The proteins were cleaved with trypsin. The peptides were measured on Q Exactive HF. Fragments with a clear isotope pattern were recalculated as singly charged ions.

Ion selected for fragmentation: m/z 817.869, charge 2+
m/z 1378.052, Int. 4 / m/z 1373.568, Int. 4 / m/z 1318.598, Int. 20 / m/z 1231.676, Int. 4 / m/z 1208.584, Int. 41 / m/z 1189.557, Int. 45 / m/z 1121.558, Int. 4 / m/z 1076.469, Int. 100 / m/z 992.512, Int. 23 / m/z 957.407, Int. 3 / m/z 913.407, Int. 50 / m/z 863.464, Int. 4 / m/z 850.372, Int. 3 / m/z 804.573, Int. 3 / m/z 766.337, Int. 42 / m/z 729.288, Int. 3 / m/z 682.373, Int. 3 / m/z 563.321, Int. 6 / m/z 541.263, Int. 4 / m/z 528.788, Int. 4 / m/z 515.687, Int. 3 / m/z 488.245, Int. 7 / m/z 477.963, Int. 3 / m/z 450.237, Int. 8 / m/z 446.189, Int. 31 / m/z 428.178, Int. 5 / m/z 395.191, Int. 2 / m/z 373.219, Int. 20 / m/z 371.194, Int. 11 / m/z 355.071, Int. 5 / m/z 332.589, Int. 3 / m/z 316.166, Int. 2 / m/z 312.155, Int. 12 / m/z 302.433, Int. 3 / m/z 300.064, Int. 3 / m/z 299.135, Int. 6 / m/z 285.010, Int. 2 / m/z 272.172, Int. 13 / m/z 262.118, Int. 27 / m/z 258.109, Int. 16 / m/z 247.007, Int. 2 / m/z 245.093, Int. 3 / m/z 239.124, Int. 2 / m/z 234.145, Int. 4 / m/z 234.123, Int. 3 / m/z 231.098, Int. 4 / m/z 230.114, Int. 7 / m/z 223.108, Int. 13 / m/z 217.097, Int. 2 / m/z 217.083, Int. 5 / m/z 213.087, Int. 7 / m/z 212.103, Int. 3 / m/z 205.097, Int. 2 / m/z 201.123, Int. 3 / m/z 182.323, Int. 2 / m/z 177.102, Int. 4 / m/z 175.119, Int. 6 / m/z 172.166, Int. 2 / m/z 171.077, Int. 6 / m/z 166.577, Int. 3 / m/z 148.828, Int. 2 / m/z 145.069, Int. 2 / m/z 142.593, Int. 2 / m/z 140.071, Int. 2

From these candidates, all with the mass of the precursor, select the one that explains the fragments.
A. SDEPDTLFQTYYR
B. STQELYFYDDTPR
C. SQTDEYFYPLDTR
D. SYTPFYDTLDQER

Final answer: B, STQELYFYDDTPR.

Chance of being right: 0.99
Explained peaks:
175.119: y1+
272.172: y2+
373.219: y3+
488.245: y4+
766.337: y6+
913.407: y7+
1076.469: y8+
1189.557: y9+
1318.598: y10+
446.189: b4+
171.077: b2-H2O+
299.135: b3-H2O+
428.178: b4-H2O+
541.263: b5-H2O+
212.103: internal TQ-H2O
217.083: internal DT
230.114: internal TQ
258.109: internal QE
371.194: internal QEL